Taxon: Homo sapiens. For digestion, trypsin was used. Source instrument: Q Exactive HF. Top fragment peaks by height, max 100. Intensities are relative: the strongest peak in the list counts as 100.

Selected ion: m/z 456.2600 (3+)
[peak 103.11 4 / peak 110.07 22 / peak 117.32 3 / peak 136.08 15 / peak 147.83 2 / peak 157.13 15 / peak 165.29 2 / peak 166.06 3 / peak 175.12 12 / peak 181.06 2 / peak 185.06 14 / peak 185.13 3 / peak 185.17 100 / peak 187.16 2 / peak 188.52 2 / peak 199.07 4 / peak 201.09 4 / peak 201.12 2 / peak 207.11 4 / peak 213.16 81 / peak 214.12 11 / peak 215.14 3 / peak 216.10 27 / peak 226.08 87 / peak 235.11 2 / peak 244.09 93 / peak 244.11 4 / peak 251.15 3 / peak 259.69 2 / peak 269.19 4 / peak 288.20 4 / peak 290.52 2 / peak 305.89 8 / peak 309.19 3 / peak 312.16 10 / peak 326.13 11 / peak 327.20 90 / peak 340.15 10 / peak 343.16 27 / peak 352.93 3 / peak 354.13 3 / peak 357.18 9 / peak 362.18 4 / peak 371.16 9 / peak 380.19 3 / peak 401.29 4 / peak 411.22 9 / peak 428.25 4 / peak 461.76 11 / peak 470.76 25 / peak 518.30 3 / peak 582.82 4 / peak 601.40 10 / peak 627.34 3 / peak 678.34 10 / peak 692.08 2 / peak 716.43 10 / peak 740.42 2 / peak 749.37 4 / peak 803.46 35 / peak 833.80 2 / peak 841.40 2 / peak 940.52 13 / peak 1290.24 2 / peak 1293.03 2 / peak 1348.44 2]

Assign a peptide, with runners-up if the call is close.
* LAEIHSDSIILR (prob. 0.99)

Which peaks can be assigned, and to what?
y1 (175.12); y2 (288.20); y3 (401.29); y5 (601.40); y6 (716.43); y7 (803.46); y8 (940.52); y8^2 (470.76); y11^2 (627.34); b2 (185.13); y8-18^2 (461.76); y9-18^2 (518.30); y10-18^2 (582.82); a2 (157.13); imm. H (110.07)

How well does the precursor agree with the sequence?
The mass error is -2.5 ppm, as the calculated m/z is 456.2611.

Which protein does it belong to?
Reelin (RELN, P78509), residues 192 to 203.